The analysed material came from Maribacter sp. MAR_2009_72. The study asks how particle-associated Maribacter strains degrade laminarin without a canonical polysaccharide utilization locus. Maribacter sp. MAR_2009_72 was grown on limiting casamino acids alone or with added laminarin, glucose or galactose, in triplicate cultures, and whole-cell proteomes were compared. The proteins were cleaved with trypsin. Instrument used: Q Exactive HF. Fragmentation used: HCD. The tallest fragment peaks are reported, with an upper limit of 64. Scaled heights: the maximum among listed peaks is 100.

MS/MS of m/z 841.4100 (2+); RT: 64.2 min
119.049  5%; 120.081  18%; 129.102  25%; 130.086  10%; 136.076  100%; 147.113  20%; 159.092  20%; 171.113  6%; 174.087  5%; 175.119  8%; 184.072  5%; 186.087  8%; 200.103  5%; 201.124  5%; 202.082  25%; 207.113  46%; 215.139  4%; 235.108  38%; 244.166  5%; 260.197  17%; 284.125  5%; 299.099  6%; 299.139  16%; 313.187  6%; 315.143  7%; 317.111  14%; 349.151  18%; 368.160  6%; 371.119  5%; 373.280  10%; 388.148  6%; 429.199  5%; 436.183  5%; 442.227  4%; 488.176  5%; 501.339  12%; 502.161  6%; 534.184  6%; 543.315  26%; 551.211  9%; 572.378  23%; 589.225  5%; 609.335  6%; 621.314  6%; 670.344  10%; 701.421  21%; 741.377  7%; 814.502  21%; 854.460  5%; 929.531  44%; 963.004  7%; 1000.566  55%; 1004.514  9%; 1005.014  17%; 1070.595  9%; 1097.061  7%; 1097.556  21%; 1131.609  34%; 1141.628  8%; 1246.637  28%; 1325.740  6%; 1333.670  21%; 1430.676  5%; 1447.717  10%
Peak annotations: 129.10 is y1-18, 130.09 is y1-17, 136.08 is immonium Y, 147.11 is y1, 174.09 is internal NS-28, 184.07 is internal NS-18, 186.09 is internal AN, 200.10 is internal AQ, 202.08 is internal NS, 207.11 is a2, 235.11 is b2, 260.20 is y2, 299.10 is internal NSD-18, 313.19 is internal AQL, 317.11 is internal NSD, 349.15 is b3, 373.28 is y3, 388.15 is internal ANSD, 429.20 is internal ADLE, 436.18 is b4, 442.23 is internal LEAQ, 501.34 is y4, 534.18 is b5-17, 551.21 is b5, 572.38 is y5, 701.42 is y6, 814.50 is y7, 929.53 is y8, 1000.57 is y9, 1131.61 is y10, 1246.64 is y11, 1333.67 is y12, 1430.68 is y13-17, 1447.72 is y13
Matches:
1. YANSDMADLEAQLIK	99%
Modifications: none
Calculated monoisotopic mass: 1680.8029 Da
Error: +1.5 ppm
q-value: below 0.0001
From protein: 2-amino-3-ketobutyrate coenzyme A ligase (kbl, A0ABY0UYA7)
Position in protein: 153-167
Measured neutral mass: 1680.805 Da
Order not fixed by the main ion series: Y1-A2